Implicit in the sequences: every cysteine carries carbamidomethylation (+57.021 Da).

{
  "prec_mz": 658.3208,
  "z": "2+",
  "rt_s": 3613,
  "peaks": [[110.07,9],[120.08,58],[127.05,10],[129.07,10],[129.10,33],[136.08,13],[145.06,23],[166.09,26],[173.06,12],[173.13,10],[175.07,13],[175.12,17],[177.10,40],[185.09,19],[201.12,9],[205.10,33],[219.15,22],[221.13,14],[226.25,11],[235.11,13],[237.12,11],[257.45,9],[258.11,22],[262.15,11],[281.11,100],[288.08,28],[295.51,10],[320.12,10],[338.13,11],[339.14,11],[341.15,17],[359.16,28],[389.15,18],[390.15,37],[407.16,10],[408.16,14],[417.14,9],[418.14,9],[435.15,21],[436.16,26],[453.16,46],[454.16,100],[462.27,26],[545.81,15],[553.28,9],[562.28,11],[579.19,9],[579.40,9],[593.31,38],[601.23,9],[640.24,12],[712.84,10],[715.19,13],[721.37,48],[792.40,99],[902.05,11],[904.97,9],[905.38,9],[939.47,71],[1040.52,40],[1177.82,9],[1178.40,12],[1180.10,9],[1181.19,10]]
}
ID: SSTTFAQMSLSR
Confidence in the match: secure, 99%
Alternatives: none
Modified residues: none | Elemental formula: C54H90N16O20S | Theoretical neutral mass: 1314.6238 Da | Share of listed intensity explained: 34% | Bond coverage: 9 of 11 | Source protein: RNA helicase (A0A0F7SUQ9) | Residues: 286-297 | Taxon: Phaffia rhodozyma | Order not shown by the fragments: S9-L10
Identified fragments:
120.08: imm F
175.07: b2
175.12: y1
258.11: b3-18
262.15: y2
359.16: b4-18
462.27: y4
562.28: y10-18^2
593.31: y5
721.37: y6
792.40: y7
939.47: y8
1040.52: y9

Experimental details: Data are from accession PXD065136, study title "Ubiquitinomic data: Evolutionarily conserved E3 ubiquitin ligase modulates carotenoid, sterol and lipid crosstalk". The sample was sourced from Phaffia rhodozyma. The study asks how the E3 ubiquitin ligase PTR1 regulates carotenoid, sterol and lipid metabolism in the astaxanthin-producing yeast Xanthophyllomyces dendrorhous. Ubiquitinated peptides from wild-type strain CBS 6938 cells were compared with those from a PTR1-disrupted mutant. Recorded for this sample: strain: CBS 6938; genotype: wild type; material: cells; time: 12 h culture; extract: K-ε-GG ubiquitin remnant peptide enrichment. The digestion used trypsin. The instrument in this experiment was Q Exactive HF-X; ions were fragmented by HCD.